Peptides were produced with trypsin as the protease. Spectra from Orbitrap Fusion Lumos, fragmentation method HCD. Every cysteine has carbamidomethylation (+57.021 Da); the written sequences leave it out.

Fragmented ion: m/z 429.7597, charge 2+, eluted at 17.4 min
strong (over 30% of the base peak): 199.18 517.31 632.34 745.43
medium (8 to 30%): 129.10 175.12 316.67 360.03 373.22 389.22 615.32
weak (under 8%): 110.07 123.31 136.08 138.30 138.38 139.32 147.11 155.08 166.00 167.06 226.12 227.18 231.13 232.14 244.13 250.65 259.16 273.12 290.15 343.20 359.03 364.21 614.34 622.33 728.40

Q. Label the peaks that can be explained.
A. 175.12 [y1]; 290.15 [y2]; 389.22 [y3]; 517.31 [y4]; 259.16 [y4++]; 632.34 [y5]; 316.67 [y5++]; 745.43 [y6]; 373.22 [y6++]; 227.18 [b2]; 273.12 [y2-NH3]; 250.65 [y4-NH3++]; 614.34 [y5-H2O]; 615.32 [y5-NH3]; 728.40 [y6-NH3]; 364.21 [y6-H2O++]; 199.18 [a2]; 244.13 [internal-DK]; 343.20 [internal-DKV]

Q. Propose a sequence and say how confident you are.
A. IIDKVDR - 99%

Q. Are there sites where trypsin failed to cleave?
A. Yes, 1; the enzyme did not cut after K4.

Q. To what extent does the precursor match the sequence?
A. The mass error is +9.1 ppm, as the calculated m/z is 429.7558.

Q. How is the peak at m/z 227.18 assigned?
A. The ion observed at m/z 227.18 is b2. It represents the first 2 residues (II), charge 1+.

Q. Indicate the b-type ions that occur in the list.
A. b2.